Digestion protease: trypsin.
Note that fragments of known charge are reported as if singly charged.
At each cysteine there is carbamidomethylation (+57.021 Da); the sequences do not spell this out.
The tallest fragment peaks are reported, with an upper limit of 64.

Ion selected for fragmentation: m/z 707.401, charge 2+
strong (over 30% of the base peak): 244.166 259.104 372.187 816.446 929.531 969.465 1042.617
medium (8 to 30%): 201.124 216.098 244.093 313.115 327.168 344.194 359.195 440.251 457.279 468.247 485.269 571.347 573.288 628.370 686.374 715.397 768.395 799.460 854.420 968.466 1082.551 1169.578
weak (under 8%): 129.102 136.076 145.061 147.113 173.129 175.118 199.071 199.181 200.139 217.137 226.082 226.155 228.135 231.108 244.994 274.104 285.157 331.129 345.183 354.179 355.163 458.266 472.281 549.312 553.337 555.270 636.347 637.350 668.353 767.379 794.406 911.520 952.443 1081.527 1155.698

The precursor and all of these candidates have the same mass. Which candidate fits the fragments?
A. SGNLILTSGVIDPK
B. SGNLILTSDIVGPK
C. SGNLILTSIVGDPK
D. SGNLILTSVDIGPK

A; SGNLILTSGVIDPK. Matches among the b and y ions: 15 for A, 12 for B, 13 for C and 12 for D.

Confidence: confident
Matched peaks: 129.102 is y1-H2O; 145.061 is b2; 147.113 is y1; 200.139 is NL-CO internal; 226.155 is y2-H2O; 228.135 is NL internal; 231.108 is a3; 244.166 is y2; 259.104 is b3; 285.157 is GNL internal; 344.194 is a4; 354.179 is b4-H2O; 355.163 is b4-NH3; 359.195 is y3; 372.187 is b4; 457.279 is a5; 468.247 is b5-NH3; 472.281 is y4; 485.269 is b5; 553.337 is y5-H2O; 571.347 is y5; 628.370 is y6; 715.397 is y7; 816.446 is y8; 911.520 is y9-H2O; 929.531 is y9; 1042.617 is y10; 1155.698 is y11